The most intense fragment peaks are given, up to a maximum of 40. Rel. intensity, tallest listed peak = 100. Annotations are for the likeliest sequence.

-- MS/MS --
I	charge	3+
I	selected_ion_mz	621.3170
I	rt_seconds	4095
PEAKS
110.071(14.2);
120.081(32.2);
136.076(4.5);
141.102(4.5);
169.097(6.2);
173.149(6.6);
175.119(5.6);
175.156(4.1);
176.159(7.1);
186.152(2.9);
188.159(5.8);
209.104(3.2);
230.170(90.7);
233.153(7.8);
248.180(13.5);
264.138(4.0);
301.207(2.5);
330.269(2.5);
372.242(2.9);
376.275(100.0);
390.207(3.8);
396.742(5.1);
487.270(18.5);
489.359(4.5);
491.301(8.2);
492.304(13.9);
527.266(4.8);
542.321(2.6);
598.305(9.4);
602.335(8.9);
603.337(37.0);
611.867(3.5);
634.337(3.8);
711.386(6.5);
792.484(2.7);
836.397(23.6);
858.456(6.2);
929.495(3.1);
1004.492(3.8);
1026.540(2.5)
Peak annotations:
y1: 175.119
y3: 390.207
y4: 527.266
y4²⁺: 264.138
y5: 598.305
y6: 711.386
y7: 858.456
y8: 929.495
y9: 1026.540
b1: 301.207
b2: 372.242
b3: 487.270
b4: 634.337
b6: 836.397
b8: 1004.492
H immonium: 110.071
F immonium: 120.081
intact tag: 230.170
Shortlist:
1. [TMT6plex]-AADFSDPAFLAHTNR [0.99]
Modifications: a TMT 6/10/11-plex tag on the N-terminus; Precursor error: -1.6 ppm; Matched intensity: 48%; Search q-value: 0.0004; From protein: Serpin family D member 1 (SERPIND1, F6R4P6); Neutral mass: 1860.929 Da; Order taken from the database: S5-D6, T13-N14

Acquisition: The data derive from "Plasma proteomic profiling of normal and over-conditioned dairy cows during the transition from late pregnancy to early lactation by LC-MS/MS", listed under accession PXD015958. The analysed material came from Bos taurus. Peptides were produced with trypsin as the protease. Spectra from Q Exactive Plus.